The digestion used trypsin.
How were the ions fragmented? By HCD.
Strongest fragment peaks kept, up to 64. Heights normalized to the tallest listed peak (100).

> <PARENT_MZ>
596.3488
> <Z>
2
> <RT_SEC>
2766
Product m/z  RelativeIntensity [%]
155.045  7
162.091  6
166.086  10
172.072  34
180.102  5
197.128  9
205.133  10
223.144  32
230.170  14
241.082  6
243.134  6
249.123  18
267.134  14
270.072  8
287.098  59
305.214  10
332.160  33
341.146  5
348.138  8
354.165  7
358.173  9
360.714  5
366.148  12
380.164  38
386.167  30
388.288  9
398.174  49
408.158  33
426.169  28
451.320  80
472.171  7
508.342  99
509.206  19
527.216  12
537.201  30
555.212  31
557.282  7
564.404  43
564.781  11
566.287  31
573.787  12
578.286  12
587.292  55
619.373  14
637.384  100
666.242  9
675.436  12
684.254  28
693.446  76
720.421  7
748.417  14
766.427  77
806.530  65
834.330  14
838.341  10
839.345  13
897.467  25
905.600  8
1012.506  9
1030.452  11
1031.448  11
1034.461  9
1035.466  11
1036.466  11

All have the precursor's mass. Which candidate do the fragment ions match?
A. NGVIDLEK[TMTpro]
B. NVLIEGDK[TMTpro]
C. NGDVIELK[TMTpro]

Select C (NGDVIELK[TMTpro]). The matched b and y ions number 3 for A, 1 for B and 8 for C.

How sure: 99%
Labelled peaks:
451.320 → y(1)
564.404 → y(2)
693.446 → y(3)
806.530 → y(4)
905.600 → y(5)
172.072 → b(2)
287.098 → b(3)
386.167 → b(4)
675.436 → y(3)-H2O
155.045 → b(2)-NH3
270.072 → b(3)-NH3
358.173 → a(4)
305.214 → tag ion